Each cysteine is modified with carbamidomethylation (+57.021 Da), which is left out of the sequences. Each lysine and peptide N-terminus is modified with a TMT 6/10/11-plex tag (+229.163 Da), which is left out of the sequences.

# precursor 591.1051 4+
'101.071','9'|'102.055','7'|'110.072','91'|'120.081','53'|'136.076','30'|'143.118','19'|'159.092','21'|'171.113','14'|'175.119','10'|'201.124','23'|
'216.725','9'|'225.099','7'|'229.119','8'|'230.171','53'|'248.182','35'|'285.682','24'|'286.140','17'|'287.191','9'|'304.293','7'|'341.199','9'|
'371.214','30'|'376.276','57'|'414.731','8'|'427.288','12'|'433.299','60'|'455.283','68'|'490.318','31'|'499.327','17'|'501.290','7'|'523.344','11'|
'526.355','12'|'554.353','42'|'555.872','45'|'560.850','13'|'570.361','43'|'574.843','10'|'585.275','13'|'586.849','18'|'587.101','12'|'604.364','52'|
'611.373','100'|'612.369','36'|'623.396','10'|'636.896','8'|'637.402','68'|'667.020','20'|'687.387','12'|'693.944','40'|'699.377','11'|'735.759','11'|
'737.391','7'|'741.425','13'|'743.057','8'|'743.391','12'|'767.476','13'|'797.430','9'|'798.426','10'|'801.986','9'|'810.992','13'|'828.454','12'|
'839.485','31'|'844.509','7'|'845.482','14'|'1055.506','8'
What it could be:
  EKPLALYIFSHNNK (prob. 0.99)
Modified residues: only the fixed ones
Elemental formula: C102[13C]12H180N23[15N]3O27
Cleavages seen: 9 of 13
Protein match: Aldehyde dehydrogenase family 3 member A2 (Aldh3a2, P30839)
Precursor neutral mass: 2360.391 Da
Order not fixed by the main ion series: E1-A5
Annotated peaks:
m/z 102.055: imm(E)
m/z 110.072: imm(H)
m/z 120.081: imm(F)
m/z 136.076: imm(Y)
m/z 230.171: intact tag
m/z 371.214: y4^2
m/z 376.276: y1
m/z 414.731: y5^2
m/z 490.318: y2
m/z 499.327: b5^2
m/z 555.872: b6^2
m/z 586.849: precursor-NH3^4
m/z 587.101: precursor-NH3^4 isotope
m/z 604.364: y3
m/z 637.402: b7^2
m/z 693.944: b8^2
m/z 741.425: y4
m/z 767.476: b9^2
m/z 801.986: b10-H2O^2
m/z 810.992: b10^2
m/z 828.454: y5

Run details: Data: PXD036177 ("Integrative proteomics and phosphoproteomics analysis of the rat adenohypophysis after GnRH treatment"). Sample organism: Rattus norvegicus. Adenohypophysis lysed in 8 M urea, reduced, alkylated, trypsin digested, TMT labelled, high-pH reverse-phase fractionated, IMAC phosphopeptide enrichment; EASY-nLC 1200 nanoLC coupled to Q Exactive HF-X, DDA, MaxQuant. Experimental condition: material: adenohypophysis; multiplexed conditions: negative control and GnRH (gonadorelin) treated. Proteins were digested with trypsin. The experiment used HCD for fragmentation.